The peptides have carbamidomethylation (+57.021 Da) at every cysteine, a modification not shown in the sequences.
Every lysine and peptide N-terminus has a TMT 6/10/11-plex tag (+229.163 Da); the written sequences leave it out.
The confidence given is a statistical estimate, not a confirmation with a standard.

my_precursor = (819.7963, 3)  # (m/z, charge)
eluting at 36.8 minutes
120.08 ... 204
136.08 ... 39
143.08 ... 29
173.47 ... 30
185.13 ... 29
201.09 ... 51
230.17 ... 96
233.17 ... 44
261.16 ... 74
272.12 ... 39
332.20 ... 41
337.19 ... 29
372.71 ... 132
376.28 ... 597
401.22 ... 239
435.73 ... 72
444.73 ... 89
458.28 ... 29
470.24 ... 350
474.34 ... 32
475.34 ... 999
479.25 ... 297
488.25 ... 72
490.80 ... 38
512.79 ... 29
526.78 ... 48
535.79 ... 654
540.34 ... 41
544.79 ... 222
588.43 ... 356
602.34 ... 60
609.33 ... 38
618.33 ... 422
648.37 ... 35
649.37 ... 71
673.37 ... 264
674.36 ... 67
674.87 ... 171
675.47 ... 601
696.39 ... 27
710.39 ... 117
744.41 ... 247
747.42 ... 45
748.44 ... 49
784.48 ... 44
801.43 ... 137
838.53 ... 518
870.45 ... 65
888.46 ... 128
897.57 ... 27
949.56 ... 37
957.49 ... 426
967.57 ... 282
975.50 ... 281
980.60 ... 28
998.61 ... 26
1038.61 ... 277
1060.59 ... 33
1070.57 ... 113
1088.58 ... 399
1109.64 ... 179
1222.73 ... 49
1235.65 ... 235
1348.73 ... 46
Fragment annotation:
mz,ion
376.28,y1 +K
475.34,y2 +V
588.43,y3 +I
675.47,y4 +S
838.53,y5 +Y
967.57,y6 +E
1038.61,y7 +A
1109.64,y8 +A
1222.73,y9 +L
458.28,b2 +DL
602.34,b4 +SG
673.37,b5 +A
744.41,b6 +A
801.43,b7 +G
888.46,b8 +S
975.50,b9 +S
1088.58,b10 +L
1235.65,b11 +F
1348.73,b12 +L
949.56,y6-H2O
870.45,b8-H2O
957.49,b9-H2O
1070.57,b10-H2O
1060.59,a10
143.08,internal-AA
185.13,internal-LA
201.09,internal-AE
233.17,internal-LF-CO
261.16,internal-LF
272.12,internal-AAE
332.20,internal-FLA
120.08,immonium F
136.08,immonium Y
230.17,whole tag
Assignment: DLSGAAGSSLFLAAEYSIVK (prob. 0.99)
Formula: C106[13C]8H183N23[15N]2O34 | Cleavages seen: 17 of 19 | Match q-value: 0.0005 | Order not fixed by the main ion series: D1-L2, S3-G4

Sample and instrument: The biological material was derived from Chlamydomonas reinhardtii. The sample: material: extracellular vesicles from culture medium. Proteins were proteolysed with trypsin. Tandem mass spectra were obtained on Orbitrap Fusion by means of HCD fragmentation.